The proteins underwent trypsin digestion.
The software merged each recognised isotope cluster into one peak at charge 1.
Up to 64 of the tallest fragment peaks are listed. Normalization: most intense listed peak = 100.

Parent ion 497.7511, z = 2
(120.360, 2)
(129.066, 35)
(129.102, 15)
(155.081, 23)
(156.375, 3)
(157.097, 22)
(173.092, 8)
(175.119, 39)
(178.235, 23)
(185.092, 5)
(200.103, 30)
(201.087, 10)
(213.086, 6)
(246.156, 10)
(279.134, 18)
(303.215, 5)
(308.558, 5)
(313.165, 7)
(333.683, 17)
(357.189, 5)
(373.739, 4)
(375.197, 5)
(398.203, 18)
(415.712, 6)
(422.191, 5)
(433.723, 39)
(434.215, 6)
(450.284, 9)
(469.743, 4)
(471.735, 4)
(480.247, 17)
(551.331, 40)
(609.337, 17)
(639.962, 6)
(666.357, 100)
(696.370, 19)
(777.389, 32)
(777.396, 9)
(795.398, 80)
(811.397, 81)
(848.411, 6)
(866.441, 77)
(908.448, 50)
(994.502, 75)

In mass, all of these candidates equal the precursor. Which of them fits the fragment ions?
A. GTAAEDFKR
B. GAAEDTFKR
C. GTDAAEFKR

B.

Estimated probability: 99%
Ions assigned: 666.357 y5 | 795.398 y6 | 866.441 y7 | 994.502 parent | 551.331 y4 | 175.119 y1 | 433.723 y7^2 | 129.066 b2 | 777.389 y6-H2O | 200.103 b3 | 398.203 y6^2 | 333.683 y5^2 | 201.087 internal-AE | 450.284 y3 | 173.092 internal-AE-CO | 303.215 y2